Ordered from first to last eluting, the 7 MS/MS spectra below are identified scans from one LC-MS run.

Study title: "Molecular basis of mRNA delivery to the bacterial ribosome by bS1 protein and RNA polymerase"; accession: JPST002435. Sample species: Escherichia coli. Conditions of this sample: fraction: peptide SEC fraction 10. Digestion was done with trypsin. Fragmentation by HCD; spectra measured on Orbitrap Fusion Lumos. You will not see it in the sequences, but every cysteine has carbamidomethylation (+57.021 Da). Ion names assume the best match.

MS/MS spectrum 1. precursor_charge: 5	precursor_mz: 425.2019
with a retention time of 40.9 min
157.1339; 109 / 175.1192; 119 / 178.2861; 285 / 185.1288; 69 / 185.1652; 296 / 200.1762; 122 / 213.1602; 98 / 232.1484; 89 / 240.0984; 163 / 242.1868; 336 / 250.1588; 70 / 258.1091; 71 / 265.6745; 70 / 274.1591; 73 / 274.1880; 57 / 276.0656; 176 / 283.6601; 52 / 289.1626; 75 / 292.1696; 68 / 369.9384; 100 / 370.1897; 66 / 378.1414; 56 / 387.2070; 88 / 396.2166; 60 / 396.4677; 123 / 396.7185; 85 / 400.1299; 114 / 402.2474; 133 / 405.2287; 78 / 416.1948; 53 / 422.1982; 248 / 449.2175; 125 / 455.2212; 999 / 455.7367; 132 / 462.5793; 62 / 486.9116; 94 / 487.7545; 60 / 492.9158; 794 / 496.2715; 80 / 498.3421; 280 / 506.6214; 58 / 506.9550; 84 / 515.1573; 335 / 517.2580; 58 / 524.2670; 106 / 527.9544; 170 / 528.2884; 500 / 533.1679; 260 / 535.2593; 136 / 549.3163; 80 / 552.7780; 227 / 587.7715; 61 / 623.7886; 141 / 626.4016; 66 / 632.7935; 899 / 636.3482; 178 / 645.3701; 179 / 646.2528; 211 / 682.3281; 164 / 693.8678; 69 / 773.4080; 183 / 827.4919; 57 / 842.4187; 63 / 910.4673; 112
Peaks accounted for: 175.12: y1; 289.16: y2; 402.25: y3; 549.32: y4; 636.35: y5; 773.41: y6; 387.21: y6++; 910.47: y7; 455.74: y7++; 524.27: y8++; 552.78: y9++; 632.79: y10++; 422.20: y10+++; 682.33: y11++; 455.22: y11+++; 492.92: y12+++; 258.11: b2; 533.17: b4; 646.25: b5; 623.79: y10-H2O++; 240.10: b2-H2O; 400.13: b3-H2O; 515.16: b4-H2O; 185.17: internal-LV-CO; 213.16: internal-LV; 276.07: internal-CD
Candidates: {"EQCDLLVCGHHHSFINR": "confident, 99%"}
Chemical formula: C89H136N30O27S2
Precursor mass error: +4.6 ppm
Share of listed intensity explained: 60%

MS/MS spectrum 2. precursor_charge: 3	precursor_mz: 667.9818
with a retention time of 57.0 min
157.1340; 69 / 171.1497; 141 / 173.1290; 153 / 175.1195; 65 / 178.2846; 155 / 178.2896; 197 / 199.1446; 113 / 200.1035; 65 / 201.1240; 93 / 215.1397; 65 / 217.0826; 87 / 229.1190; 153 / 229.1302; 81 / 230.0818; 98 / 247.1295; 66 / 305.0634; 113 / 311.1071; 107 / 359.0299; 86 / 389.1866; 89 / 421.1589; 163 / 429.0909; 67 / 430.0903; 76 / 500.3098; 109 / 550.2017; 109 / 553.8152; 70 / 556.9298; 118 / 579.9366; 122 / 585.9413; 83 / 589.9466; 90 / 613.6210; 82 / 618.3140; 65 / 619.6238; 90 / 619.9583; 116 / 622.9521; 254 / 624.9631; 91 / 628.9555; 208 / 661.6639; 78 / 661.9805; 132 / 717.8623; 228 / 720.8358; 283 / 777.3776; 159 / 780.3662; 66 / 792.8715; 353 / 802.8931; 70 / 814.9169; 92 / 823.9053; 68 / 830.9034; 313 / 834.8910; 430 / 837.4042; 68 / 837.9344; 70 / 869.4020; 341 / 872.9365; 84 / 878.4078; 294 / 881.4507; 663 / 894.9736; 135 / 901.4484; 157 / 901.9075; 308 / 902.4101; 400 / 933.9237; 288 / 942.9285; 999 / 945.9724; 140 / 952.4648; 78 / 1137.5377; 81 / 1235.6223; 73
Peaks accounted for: 247.13: y2; 311.11: b2; 720.84: b12++; 777.38: b13++; 834.89: b14++; 878.41: b15++; 942.93: b16++; 229.12: y2-H2O; 869.40: b15-H2O++; 933.92: b16-H2O++; 661.98: parent-H2O+++
Candidates: {"YM(ox)VETIAHHQVDIDSEV": "fairly confident, 90%"}
Chemical formula: C86H132N22O31S
Precursor mass error: +4.3 ppm
Share of listed intensity explained: 31%

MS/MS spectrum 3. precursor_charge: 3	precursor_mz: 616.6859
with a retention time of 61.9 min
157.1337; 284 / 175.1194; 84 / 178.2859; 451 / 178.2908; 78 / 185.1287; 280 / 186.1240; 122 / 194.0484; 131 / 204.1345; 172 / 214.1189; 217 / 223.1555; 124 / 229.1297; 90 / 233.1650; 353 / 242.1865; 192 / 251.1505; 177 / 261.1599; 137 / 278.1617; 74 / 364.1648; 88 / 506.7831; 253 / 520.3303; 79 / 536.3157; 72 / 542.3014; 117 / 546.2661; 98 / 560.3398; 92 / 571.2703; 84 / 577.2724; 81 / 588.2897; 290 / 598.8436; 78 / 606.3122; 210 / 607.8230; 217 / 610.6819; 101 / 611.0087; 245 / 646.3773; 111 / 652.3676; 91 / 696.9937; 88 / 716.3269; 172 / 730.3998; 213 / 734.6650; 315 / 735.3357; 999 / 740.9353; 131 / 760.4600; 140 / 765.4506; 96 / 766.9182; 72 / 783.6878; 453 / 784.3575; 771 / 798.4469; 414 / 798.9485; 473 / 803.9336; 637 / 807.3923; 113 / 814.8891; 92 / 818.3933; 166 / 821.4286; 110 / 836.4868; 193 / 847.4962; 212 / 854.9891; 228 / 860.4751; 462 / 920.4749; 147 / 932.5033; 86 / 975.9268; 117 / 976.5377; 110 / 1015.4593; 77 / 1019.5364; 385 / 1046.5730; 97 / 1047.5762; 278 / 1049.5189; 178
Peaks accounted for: 204.13: y2; 652.37: y6; 765.45: y7; 836.49: y8; 730.40: y14++; 803.93: y15++; 860.48: y16++; 242.19: b2; 506.78: b9++; 542.30: b10++; 598.84: b11++; 186.12: b3-H2O++; 610.68: parent-H2O+++; 611.01: parent-NH3+++
Candidates: {"KLFTLNTGHAITAYLGK": "fairly confident, 90%"}
Chemical formula: C86H138N22O23
Precursor mass error: +2.9 ppm
Share of listed intensity explained: 22%

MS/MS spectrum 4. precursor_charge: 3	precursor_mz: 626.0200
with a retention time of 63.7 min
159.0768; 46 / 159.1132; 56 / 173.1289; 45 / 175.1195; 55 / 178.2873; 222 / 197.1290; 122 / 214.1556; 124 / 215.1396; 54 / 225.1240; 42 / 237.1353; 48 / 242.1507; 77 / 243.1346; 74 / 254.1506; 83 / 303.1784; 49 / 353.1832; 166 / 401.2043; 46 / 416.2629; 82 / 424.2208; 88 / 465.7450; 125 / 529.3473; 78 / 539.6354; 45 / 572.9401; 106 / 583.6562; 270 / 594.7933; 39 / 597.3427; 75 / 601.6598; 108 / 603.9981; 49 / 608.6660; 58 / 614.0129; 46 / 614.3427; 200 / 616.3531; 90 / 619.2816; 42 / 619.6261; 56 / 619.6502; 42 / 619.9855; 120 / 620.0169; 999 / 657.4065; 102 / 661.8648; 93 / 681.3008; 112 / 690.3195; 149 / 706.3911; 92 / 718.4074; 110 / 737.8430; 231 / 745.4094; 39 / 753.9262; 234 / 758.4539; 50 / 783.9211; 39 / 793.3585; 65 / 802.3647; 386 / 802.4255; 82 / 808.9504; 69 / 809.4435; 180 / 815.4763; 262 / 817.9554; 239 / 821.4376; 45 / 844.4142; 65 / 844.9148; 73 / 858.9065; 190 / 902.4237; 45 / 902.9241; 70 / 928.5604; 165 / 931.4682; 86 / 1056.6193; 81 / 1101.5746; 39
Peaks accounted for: 175.12: y1; 303.18: y2; 416.26: y3; 529.35: y4; 657.41: y5; 758.45: y6; 815.48: y7; 928.56: y8; 1056.62: y9; 597.34: y10++; 661.86: y11++; 718.41: y12++; 753.93: y13++; 817.96: y14++; 242.15: b2; 745.41: y13-NH3++; 808.95: y14-H2O++; 809.44: y14-NH3++; 225.12: b2-NH3; 353.18: b3-NH3; 424.22: b4-NH3; 802.43: b7-H2O; 931.47: b8-NH3; 465.75: b8-H2O++; 1101.57: b10-NH3; 214.16: a2; 620.02: parent-H2O+++; 159.08: internal-GT; 215.14: internal-LE-CO; 243.13: internal-LE
Candidates: {"QIQALEHQLGTQLLQR": "confident, 99%"}
Chemical formula: C81H138N26O25
Precursor mass error: +2.9 ppm
Share of listed intensity explained: 53%

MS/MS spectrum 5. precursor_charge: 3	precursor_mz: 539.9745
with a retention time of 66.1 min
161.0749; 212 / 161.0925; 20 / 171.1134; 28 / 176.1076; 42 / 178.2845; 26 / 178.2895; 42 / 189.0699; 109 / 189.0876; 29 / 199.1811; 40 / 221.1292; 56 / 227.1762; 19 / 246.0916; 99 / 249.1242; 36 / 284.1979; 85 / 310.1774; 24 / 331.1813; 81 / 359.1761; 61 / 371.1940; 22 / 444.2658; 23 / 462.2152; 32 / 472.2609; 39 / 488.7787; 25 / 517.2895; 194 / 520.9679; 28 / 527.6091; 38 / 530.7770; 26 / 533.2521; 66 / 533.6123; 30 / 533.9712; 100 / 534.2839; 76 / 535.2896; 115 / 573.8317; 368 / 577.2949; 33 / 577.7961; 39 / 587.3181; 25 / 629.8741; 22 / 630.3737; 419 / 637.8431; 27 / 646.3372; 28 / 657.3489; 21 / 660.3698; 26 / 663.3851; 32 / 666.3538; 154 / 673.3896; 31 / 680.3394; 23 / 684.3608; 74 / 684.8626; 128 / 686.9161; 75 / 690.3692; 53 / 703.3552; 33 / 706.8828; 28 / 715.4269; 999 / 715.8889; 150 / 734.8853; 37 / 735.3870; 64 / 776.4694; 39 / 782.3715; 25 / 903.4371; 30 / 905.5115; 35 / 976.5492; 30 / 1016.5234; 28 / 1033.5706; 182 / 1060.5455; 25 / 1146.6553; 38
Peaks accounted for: 310.18: y2; 535.29: y4; 663.39: y5; 776.47: y6; 905.51: y7; 976.55: y8; 488.78: y8++; 1033.57: y9; 517.29: y9++; 1146.66: y10; 573.83: y10++; 630.37: y11++; 686.92: y12++; 715.43: y13++; 520.97: y14+++; 189.07: b2; 246.09: b3; 359.18: b4; 472.26: b5; 161.07: a2; 331.18: a4; 444.27: a5; 533.97: parent-H2O+++; 171.11: internal-GL; 199.18: internal-LL-CO; 227.18: internal-LL; 284.20: internal-GLL; 371.19: internal-IGAE
Candidates: {"GMGLLIGAELKPQYK": "confident, 99%"}
Chemical formula: C74H124N18O20S
Precursor mass error: +3.5 ppm
Share of listed intensity explained: 68%

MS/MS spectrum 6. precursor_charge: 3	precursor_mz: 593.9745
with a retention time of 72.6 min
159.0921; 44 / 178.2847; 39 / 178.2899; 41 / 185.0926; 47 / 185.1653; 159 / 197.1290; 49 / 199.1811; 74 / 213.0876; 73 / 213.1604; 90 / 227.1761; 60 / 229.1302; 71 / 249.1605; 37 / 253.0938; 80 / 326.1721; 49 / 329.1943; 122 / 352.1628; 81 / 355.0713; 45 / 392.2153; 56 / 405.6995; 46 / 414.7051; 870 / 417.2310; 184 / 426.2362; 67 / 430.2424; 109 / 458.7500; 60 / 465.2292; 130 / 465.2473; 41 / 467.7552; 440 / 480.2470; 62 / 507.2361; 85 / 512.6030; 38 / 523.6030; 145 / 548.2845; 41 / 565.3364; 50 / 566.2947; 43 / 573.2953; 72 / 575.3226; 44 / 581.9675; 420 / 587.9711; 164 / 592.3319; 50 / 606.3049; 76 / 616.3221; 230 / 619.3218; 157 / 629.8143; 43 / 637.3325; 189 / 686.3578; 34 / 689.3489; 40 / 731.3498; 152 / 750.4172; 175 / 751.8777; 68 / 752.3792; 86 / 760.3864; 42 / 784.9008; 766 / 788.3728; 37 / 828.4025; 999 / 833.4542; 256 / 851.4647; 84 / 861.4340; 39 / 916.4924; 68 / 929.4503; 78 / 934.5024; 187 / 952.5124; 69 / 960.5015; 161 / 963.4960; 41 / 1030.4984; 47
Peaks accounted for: 329.19: y3; 430.24: y4; 616.32: y5; 731.35: y6; 828.40: y7; 414.71: y7++; 929.45: y8; 465.23: y8++; 1030.50: y9; 253.09: b2; 352.16: b3; 465.25: b4; 566.29: b5; 637.33: b6; 750.42: b7; 851.46: b8; 426.24: b8++; 952.51: b9; 405.70: y7-H2O++; 507.24: y9-NH3++; 548.28: b5-H2O; 619.32: b6-H2O; 833.45: b8-H2O; 417.23: b8-H2O++; 934.50: b9-H2O; 467.76: b9-H2O++; 587.97: parent-H2O+++; 185.09: internal-PD-CO; 185.17: internal-VL-CO; 213.09: internal-PD; 213.16: internal-VL; 159.09: W immonium
Candidates: {"DHVLTALTTPDWTPGR": "confident, 99%"}
Chemical formula: C79H122N22O25
Precursor mass error: +3.7 ppm
Share of listed intensity explained: 65%

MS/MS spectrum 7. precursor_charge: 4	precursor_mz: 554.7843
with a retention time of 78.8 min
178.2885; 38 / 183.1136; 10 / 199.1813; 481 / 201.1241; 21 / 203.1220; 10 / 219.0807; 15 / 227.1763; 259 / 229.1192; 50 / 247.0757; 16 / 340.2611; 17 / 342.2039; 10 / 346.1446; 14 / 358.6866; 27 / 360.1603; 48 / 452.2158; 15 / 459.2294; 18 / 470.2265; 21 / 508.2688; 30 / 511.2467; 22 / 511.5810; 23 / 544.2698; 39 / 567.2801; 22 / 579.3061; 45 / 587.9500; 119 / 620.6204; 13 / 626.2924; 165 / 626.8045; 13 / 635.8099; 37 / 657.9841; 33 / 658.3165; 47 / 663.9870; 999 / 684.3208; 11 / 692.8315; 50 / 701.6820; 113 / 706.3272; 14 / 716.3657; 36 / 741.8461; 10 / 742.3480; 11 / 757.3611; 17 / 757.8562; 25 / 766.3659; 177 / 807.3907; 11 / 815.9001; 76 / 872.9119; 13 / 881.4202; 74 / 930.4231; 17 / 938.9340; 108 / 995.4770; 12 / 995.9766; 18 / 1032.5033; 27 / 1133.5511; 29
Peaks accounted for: 508.27: y3; 579.31: y4; 716.37: y5; 358.69: y5++; 1032.50: y8; 1133.55: y9; 567.28: y9++; 635.81: y10++; 692.83: y11++; 766.37: y12++; 511.25: y12+++; 815.90: y13++; 544.27: y13+++; 881.42: y14++; 587.95: y14+++; 938.93: y15++; 626.29: y15+++; 995.48: y16++; 663.99: y16+++; 701.68: y17+++; 227.18: b2; 340.26: b3; 626.80: y10-H2O++; 684.32: y11-NH3++; 757.36: y12-H2O++; 757.86: y12-NH3++; 807.39: y13-NH3++; 872.91: y14-NH3++; 930.42: y15-NH3++; 199.18: a2; 201.12: internal-LD-CO; 219.08: internal-DM-CO; 229.12: internal-LD; 247.08: internal-DM; 342.20: internal-ILD; 346.14: internal-DMV; 360.16: internal-LDM; 459.23: internal-LDMV; 511.58: y12+++ iso1; 995.98: y16++ iso1
Candidates: {"IILDMVFNHTSTQHAWFR": "confident, 99%"}
Chemical formula: C102H150N28O26S
Precursor mass error: +3.8 ppm
Share of listed intensity explained: 94%